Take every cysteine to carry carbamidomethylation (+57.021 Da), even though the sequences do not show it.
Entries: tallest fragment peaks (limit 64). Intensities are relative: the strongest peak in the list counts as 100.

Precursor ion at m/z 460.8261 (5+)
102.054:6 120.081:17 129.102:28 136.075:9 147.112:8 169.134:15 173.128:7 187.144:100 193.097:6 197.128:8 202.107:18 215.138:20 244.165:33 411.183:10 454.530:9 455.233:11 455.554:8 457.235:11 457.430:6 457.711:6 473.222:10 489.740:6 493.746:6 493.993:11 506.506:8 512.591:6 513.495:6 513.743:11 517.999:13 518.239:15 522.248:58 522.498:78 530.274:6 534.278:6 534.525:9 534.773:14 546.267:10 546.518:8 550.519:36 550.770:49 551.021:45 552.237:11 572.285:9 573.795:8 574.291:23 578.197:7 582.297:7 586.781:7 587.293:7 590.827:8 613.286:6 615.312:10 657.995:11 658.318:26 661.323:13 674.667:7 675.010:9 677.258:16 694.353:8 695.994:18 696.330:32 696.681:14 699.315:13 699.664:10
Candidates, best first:
#1 TLNEEKRKEEESKFEEM(ox)K, high
Mods: oxidation on M17
Calculated monoisotopic mass: 2299.1002 Da
Explained intensity: 33%
Backbone bonds with an ion: 7 of 17
Protein match: Nucleobindin-2 (NUCB2, P80303)
Residues: 194-211
Stretches of unproven order: T1-L2, E4-E10, S12-K13, E15-M17
Labelled peaks:
  147.112 y1 +K
  552.237 y4 +EEM(ox)
  699.315 y5 +F
  457.711 y7^2+ +SK
  522.248 y8^2+ +E
  657.995 y15^3+
  695.994 y16^3+ +N
  215.138 b2 +TL
  129.102 y1-H2O
  197.128 b2-H2O
  187.144 a2
  457.430 precursor-NH3^5+
  102.054 immonium E
  120.081 immonium F
  696.330 y16^3+ 13C

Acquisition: Sample organism: Homo sapiens. The protein sample was treated with trypsin for digestion. Dissociation method: HCD.